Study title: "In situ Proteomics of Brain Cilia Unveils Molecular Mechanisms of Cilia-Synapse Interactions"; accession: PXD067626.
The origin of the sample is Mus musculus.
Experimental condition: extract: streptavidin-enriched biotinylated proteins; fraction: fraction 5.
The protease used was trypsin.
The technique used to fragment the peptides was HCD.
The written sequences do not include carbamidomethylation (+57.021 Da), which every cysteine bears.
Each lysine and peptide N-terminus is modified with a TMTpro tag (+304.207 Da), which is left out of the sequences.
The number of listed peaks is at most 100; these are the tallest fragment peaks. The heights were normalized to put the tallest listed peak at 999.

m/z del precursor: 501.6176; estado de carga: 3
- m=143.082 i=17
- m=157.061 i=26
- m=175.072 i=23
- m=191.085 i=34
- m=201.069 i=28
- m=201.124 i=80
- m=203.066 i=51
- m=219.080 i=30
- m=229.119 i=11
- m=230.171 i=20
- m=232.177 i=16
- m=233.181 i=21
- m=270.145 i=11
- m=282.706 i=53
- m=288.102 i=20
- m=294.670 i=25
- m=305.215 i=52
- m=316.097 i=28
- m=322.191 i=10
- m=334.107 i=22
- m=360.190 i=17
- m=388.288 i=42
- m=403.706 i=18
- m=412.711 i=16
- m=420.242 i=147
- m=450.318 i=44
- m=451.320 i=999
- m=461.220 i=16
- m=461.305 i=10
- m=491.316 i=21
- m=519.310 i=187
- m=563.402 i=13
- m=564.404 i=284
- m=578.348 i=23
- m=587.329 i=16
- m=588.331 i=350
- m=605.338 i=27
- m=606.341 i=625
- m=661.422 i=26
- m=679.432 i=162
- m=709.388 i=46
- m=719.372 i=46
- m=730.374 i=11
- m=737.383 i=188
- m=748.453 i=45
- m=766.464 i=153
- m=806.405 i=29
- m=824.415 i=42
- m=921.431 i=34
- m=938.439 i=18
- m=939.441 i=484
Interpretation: DVSMSDLK, 99%
PTMs: only the fixed ones
Monoisotopic mass: 1501.8307 Da
Precursor error: +0.2 ppm
Intensity explained: 91%
From protein: Exocyst complex component 6B (Exoc6b, A6H5Z3)
Location: 195-202
Protein's organism: Mus musculus
Measured neutral mass: 1501.831 Da
Residues the ladder does not order: none
Fragment ions: 451.320 -> y1, 606.341 -> b3, 939.441 -> b6, 588.331 -> b3-H2O, 564.404 -> y2, 737.383 -> b4, 519.310 -> b2, 679.432 -> y3, 766.464 -> y4, 420.242 -> b1, 201.124 -> internal DL-CO, 282.706 -> y2^2, 305.215 -> cleaved tag, 203.066 -> internal SD, 719.372 -> b4-H2O, 709.388 -> a4, 748.453 -> y4-H2O, 824.415 -> b5, 191.085 -> internal SM-CO, 921.431 -> b6-H2O, 219.080 -> internal SM, 806.405 -> b5-H2O, 201.069 -> internal SM-H2O, 316.097 -> internal MSD-H2O, 661.422 -> y3-H2O, 175.072 -> internal SD-CO, 578.348 -> a3, 334.107 -> internal MSD, 491.316 -> a2, 229.119 -> internal DL